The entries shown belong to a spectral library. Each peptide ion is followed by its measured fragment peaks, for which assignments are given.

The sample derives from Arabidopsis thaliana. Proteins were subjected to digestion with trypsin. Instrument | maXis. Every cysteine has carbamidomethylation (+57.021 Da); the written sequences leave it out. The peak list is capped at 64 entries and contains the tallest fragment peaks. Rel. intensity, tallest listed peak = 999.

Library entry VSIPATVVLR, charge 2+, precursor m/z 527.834
> 215.138|159
> 224.104|69
> 224.115|57
> 226.118|70
> 230.112|86
> 232.141|57
> 243.131|119
> 244.092|63
> 244.163|60
> 253.139|59
> 255.148|70
> 270.146|179 "int. PAT"
> 283.144|61
> 286.142|87
> 292.140|151
> 300.164|79
> 300.187|109 "b3"
> 304.163|74
> 322.153|61
> 326.168|87
> 341.217|130
> 348.155|58
> 349.221|57
> 351.201|206
> 354.173|72
> 362.161|79
> 365.204|70
> 369.190|76
> 369.210|217 "int. SIPA"
> 371.222|64
> 376.220|102
> 377.217|130
> 395.214|54
> 402.175|60
> 405.190|63
> 406.191|89
> 409.674|59
> 450.221|120
> 461.205|60
> 468.277|75 "b5"
> 469.232|62
> 475.281|91
> 478.207|60
> 481.732|65
> 485.250|98
> 486.343|115 "y4"
> 526.226|62
> 531.290|75
> 570.376|64
> 587.383|424 "y5"
> 591.310|81
> 599.281|80
> 614.400|69
> 640.415|137 "y6-H2O"
> 658.422|354 "y6"
> 662.354|60
> 694.333|74
> 706.394|74
> 711.452|60
> 717.346|58
> 755.477|999 "y7"
> 774.438|57
> 789.366|68
> 955.589|94 "y9"
Reliability: 99%